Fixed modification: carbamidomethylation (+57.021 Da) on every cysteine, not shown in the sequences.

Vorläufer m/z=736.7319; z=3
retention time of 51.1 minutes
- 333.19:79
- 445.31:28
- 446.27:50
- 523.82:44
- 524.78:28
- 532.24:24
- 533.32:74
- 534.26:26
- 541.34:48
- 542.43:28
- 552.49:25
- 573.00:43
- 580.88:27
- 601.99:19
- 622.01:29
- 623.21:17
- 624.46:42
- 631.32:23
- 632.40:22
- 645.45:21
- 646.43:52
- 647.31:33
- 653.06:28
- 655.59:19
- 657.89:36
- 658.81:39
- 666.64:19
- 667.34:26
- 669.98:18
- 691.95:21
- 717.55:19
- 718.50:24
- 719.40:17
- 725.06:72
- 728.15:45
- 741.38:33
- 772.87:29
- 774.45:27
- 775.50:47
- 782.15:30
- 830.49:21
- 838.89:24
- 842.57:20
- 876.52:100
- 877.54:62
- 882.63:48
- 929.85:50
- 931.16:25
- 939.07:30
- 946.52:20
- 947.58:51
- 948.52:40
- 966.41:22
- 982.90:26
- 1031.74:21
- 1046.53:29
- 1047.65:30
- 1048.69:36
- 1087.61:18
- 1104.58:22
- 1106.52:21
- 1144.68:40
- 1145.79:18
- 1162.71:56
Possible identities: {"ILMHQPLGGVGGTATEISIN[Deamidated]AK": "tentative"}
Assigned peaks:
mz,ion
333.19,y(3)
446.27,y(4)
523.82,b(10) 2+
533.32,y(5)
534.26,y(5) isotope
552.49,b(11) 2+
580.88,b(12) 2+
631.32,y(13) 2+ or b(13) 2+
646.43,y(6)
717.55,b(15) 2+
775.50,y(7)
782.15,b(16) 2+
876.52,y(8)
877.54,y(8) isotope
947.58,y(9) or b(9)
1031.74,b(21) 2+
1046.53,b(10)
1048.69,y(10)
1087.61,y(11)-H2O
1162.71,y(12)

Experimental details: Organism: Cutibacterium granulosum DSM 20700. Enzymatic digestion was performed using trypsin. Acquired on Orbitrap Fusion Lumos with CID. The fragment scans are low resolution (about ±0.5 m/z).